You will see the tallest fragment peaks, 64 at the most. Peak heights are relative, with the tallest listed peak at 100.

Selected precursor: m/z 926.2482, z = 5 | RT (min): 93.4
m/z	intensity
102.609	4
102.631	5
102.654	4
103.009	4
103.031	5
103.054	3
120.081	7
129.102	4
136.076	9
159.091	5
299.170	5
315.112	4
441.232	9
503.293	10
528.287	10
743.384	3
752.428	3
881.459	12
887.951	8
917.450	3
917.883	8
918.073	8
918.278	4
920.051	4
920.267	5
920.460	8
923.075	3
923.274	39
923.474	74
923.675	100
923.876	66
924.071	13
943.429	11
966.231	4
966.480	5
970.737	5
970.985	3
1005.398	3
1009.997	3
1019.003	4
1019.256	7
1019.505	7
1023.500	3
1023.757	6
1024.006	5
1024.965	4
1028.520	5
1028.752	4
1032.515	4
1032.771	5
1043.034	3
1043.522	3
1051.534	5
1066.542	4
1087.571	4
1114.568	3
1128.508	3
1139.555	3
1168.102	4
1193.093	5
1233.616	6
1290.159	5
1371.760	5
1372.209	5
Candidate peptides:
#1 RPSYTNGPQEIYIQQGKGIFGMIYPGC(cam)PSTFEEPQQPQQR [0.60]
Neutral mass: 4626.205 Da
Peak assignments:
528.287  y4
881.459  y7
441.232  y7²⁺
1139.555  y9
943.429  y16²⁺
1024.965  y17²⁺
1168.102  b21²⁺
1233.616  b22²⁺
1290.159  b23²⁺
1019.505  b27³⁺
120.081  imm(F)
136.076  imm(Y)

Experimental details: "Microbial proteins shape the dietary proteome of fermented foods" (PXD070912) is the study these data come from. The sample: material: tempeh; extract: SDS lysate, S-Trap tryptic peptides. Proteolysis was carried out with trypsin. How were the spectra acquired? On Orbitrap Exploris 480, using HCD.